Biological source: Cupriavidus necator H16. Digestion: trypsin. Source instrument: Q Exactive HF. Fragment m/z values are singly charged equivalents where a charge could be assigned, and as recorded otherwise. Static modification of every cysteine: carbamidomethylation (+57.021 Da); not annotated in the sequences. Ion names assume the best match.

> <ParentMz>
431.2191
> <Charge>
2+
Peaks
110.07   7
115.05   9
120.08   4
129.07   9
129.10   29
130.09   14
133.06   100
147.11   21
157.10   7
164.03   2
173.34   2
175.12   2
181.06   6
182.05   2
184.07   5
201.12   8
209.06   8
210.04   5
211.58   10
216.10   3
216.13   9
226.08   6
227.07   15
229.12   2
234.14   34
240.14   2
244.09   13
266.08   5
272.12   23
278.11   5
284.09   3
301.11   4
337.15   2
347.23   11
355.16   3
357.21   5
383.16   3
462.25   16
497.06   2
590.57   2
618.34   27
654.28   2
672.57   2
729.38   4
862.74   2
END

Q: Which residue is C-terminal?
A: K (lysine).

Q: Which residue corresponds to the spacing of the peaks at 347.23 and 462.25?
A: They sit 115.02 apart, and that matches aspartate (D) (residue mass 115.03).

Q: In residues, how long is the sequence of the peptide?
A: A total of 8 residues.

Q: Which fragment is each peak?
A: 147.11: y1; 234.14: y2; 347.23: y3; 462.25: y4; 618.34: y6; 244.09: b2; 301.11: b3; 129.10: y1-18; 130.09: y1-17; 216.13: y2-18; 729.38: y7-17; 226.08: b2-18; 227.07: b2-17; 284.09: b3-17; 383.16: b4-17; 216.10: a2; 157.10: internal GV; 201.12: internal LS; 229.12: internal DL; 272.12: internal GVD

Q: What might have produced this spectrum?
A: DQGVDLSK
Est. probability: 0.99
Not ruled out: none

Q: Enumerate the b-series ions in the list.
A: b2 and b3.

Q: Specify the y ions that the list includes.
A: y1, y2, y3, y4 and y6.

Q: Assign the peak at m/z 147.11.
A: m/z 147.11 corresponds to y1, i.e. the last residue (K), charge 1+.